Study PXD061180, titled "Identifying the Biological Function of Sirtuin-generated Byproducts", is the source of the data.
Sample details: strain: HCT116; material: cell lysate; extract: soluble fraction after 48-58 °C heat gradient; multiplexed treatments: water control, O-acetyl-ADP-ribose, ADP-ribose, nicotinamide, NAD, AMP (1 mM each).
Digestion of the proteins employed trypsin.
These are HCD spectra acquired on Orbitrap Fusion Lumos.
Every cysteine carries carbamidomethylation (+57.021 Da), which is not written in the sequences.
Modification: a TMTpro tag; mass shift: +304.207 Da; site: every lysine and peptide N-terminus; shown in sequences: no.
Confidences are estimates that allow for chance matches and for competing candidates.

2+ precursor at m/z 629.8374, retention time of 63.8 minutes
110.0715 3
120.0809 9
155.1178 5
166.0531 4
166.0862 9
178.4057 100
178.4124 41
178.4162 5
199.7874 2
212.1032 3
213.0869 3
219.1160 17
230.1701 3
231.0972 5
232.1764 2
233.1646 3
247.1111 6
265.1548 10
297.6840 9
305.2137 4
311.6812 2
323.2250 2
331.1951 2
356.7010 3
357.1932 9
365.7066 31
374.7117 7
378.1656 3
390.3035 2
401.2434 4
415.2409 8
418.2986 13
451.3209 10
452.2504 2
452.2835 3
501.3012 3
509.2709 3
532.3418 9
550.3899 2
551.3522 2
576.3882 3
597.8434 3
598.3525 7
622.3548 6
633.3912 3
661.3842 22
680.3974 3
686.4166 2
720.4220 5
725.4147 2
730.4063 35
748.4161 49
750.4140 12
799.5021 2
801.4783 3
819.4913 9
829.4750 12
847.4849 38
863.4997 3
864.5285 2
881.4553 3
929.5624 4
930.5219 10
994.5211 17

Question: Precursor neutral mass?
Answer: From (m/z − 1.00728) × 2 we get 1257.660 Da.

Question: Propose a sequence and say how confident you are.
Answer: LNESVM[+15.9949]VF
ID confidence: high, 99%

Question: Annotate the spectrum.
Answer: Imm-F = 120.0809, y1 = 166.0862, y2 = 265.1548, cleaved tag = 305.2137, a1 = 390.3035, b1 = 418.2986, b2 = 532.3418, a3 = 633.3912, b3 = 661.3842, a4 = 720.4220, b4-H2O = 730.4063, b4 = 748.4161, a5 = 819.4913, b5-H2O = 829.4750, b5 = 847.4849, b6-CH4SO = 930.5219, b6 = 994.5211